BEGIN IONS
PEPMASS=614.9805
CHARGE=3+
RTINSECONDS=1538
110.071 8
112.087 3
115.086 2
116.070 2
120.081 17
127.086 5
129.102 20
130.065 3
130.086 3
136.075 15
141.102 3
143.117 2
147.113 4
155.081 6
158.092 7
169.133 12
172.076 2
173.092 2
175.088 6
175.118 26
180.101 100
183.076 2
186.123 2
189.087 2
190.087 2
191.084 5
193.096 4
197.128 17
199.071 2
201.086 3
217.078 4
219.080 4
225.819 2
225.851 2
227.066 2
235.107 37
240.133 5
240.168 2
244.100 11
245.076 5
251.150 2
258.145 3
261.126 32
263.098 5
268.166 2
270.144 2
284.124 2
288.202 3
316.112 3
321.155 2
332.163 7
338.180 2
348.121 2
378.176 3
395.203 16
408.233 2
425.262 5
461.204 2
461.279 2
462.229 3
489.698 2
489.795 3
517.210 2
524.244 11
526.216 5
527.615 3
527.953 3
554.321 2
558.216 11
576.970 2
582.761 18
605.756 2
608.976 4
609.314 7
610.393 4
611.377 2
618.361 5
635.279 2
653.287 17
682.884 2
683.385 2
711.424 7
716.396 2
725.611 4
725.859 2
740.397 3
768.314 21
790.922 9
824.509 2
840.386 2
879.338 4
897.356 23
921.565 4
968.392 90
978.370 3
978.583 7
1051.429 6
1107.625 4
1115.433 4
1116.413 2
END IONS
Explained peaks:
- 110.071: Imm-H
- 112.087: Imm-R-NH3
- 120.081: Imm-F
- 158.092: y1-NH3+
- 175.118: y1+
- 235.107: a2+
- 268.166: GPI internal
- 284.124: EGP internal
- 288.202: y2+
- 408.233: y3-NH3+
- 425.262: y3+
- 461.279: y7++
- 489.795: y8++
- 527.615: y13+++
- 527.953: y13+++ M+1
- 554.321: y9++
- 608.976: p-H2O+++
- 609.314: p-H2O+++ M+1
- 618.361: y10++
- 682.884: y11++
- 683.385: y11++ M+1
- 711.424: y5+
- 740.397: y12++
- 790.922: y13++
- 824.509: y6+
- 921.565: y7+
- 978.583: y8+
- 1107.625: y9+
Top hit: DFTDEKEGPITK[+57.0215]HIR 75% or another sequence or form 25%
Neutral mass: 1841.920 Da

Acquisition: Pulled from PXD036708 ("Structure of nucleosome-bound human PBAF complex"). Biological source: Homo sapiens. Protein cleavage by trypsin. MS instrument: Q Exactive | fragmentation: HCD.